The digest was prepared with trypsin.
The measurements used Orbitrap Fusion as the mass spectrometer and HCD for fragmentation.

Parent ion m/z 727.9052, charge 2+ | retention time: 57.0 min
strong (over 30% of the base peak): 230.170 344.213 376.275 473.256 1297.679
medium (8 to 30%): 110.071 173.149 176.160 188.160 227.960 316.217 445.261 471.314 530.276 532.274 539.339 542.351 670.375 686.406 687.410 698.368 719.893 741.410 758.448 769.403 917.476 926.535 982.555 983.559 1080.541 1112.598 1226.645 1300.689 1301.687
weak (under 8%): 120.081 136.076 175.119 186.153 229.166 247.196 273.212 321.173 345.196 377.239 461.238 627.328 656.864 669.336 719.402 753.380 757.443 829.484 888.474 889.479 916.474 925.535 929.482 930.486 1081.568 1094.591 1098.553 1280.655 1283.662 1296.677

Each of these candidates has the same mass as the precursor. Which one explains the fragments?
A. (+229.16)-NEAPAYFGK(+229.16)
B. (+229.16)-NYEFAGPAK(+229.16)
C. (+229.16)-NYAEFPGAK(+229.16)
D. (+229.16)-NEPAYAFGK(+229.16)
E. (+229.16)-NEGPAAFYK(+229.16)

Candidate E. The matched b and y ions number 4 for A, 2 for B, 2 for C, 4 for D and 13 for E.

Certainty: very high
Marked peaks: cleaved tag (230.170), y(1) (376.275), b(1) (344.213), b(2) (473.256), a(2) (445.261), y(2) (539.339), b(6) (769.403), b(3) (530.276), b(5) (698.368), y(3) (686.406), a(5) (670.375), a(1) (316.217), a(6) (741.410), y(7) (982.555), b(7) (916.474), y(4) (757.443), immonium Y (136.076), b(4) (627.328), immonium F (120.081), y(6) (925.535), a(7) (888.474)